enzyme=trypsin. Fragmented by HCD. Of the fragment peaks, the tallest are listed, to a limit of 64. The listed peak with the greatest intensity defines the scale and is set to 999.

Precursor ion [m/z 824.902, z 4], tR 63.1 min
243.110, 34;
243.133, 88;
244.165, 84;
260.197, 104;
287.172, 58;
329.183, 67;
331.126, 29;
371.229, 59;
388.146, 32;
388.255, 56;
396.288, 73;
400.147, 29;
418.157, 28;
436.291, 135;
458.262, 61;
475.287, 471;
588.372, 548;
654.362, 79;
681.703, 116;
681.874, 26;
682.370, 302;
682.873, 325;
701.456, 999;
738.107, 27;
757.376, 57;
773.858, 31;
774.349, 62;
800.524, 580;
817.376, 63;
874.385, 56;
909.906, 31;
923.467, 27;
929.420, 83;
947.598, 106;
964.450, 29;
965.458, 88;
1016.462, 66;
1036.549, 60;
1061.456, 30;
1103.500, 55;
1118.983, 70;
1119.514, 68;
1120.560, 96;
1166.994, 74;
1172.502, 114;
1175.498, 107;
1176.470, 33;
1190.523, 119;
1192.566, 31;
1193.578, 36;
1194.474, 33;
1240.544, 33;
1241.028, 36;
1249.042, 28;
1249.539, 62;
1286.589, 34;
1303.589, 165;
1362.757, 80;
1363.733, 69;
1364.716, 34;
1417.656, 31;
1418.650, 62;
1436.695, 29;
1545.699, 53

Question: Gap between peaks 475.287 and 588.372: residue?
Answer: The interval measures 113.085 and matches leucine or isoleucine (L/I), residue mass 113.084.

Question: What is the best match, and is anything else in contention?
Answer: LESKPSN[Deamidated]GDSSSINQSADSGGTDNFVLISQLK (99%)

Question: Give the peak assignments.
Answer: y2 at 260.197 | y3 at 388.255 | y4 at 475.287 | y5 at 588.372 | y6 at 701.456 | y7 at 800.524 | y8 at 947.598 | b2 at 243.133 | b4 at 458.262 | b7 at 757.376 | b9 at 929.420 | b10 at 1016.462 | b11 at 1103.500 | b12 at 1190.523 | b13 at 1303.589 | b14 at 1417.656 | b15 at 1545.699 | b18²⁺ at 909.906 | b24²⁺ at 1175.498 | b25²⁺ at 1249.042 | y3-NH3 at 371.229 | b12-H2O at 1172.502 | b13-NH3 at 1286.589 | b24-NH3²⁺ at 1166.994 | internal NQ at 243.110 | internal ISQ at 329.183 | internal TDN at 331.126 | internal GTDN at 388.146 | b25²⁺ isotope at 1249.539

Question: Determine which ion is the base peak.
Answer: The identity of the m/z 701.456 peak is y6: the last 6 residues (LISQLK), charge 1+.

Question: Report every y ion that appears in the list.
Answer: y2, y3, y4, y5, y6, y7 and y8.

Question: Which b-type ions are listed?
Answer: b2, b4, b7, b9, b10, b11, b12, b13, b14, b15, b18, b24 and b25.

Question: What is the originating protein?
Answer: Protein FAM76B (FAM76B, Q5HYJ3), residues 222 to 253.